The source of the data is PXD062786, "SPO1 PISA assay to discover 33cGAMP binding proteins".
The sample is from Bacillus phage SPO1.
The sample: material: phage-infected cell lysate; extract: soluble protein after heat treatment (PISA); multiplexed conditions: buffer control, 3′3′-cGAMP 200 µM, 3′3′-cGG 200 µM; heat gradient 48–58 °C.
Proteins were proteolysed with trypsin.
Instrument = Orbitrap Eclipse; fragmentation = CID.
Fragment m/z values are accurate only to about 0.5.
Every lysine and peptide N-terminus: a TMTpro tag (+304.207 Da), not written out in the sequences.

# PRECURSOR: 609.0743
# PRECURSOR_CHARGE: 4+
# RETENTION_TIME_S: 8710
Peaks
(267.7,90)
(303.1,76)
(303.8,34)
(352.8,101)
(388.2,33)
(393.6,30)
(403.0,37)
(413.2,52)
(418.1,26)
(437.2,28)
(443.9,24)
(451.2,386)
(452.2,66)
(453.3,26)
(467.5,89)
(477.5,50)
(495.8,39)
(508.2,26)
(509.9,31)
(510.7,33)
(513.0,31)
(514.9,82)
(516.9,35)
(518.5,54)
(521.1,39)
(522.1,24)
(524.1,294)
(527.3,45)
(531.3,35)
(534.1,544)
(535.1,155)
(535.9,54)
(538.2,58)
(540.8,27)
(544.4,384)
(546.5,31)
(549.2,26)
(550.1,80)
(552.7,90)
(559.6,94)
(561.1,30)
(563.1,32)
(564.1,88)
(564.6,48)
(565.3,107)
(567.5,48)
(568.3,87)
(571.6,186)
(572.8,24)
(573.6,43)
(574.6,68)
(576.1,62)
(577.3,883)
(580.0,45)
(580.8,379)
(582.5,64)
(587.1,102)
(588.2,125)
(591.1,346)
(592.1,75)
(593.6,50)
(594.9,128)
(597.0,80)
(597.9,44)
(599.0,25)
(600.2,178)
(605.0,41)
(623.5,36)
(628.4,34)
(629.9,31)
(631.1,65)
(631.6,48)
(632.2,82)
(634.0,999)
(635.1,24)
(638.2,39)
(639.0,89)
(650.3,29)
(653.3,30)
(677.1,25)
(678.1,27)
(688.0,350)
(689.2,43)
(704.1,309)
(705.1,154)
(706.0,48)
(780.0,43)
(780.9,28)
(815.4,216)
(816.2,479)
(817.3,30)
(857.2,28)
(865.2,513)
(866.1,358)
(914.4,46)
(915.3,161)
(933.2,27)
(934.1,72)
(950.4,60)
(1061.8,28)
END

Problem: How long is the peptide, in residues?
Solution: 19 amino acid residues.

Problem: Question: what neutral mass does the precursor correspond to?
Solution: 2432.268 Da; that is (m/z − 1.00728) times 4.

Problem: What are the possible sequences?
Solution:
#1 PSVESFELDHNAVVAPYVR [95%]

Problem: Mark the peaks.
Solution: y4 at 534.1 | b13++ at 865.2 | b12++ at 816.2 | y6 at 704.1 | y14++ at 815.4 | b14++ at 915.3 | y4 13C at 535.1 | y6 13C at 705.1 | b3 at 588.2 | y5-H2O at 587.1 | y6++ at 352.8 | y4++ at 267.7 | y3 at 437.2

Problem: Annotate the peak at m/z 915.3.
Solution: The signal at m/z 915.3 corresponds to b14++, namely the first 14 residues (PSVESFELDHNAVV), charge 2+.

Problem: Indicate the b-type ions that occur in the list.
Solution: b3, b12, b13 and b14.

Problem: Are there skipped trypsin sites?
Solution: No, none.